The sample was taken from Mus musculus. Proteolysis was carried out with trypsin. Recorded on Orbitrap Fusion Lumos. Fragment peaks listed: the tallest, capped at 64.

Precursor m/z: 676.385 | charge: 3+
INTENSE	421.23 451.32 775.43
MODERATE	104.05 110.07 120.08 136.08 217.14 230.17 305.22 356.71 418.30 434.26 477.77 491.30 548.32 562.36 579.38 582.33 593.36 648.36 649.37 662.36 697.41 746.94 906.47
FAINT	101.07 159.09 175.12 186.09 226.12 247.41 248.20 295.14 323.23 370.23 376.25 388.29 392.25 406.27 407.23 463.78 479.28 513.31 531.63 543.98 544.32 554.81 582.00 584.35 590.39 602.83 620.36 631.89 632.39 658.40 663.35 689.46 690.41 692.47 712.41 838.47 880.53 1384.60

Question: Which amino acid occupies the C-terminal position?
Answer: Lysine, written K.

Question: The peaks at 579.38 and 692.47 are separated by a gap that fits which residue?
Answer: Observed difference: 113.09. Matching residue: leucine or isoleucine (L/I). Residue mass: 113.08.

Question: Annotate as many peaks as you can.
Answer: 451.32 (y1) | 579.38 (y2) | 692.47 (y3) | 880.53 (y5) | 434.26 (b1) | 662.36 (b3) | 775.43 (b4) | 906.47 (b5) | 562.36 (y2-NH3) | 513.31 (b2-H2O) | 406.27 (a1) | 101.07 (immonium Q) | 104.05 (immonium M) | 305.22 (cleaved tag)

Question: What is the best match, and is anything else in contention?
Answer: (+304.21)-EPMLMIQGMLQK(+304.21)
How sure: very high

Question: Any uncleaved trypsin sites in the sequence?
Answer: No missed sites.

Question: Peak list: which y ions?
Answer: y1, y2, y3 and y5.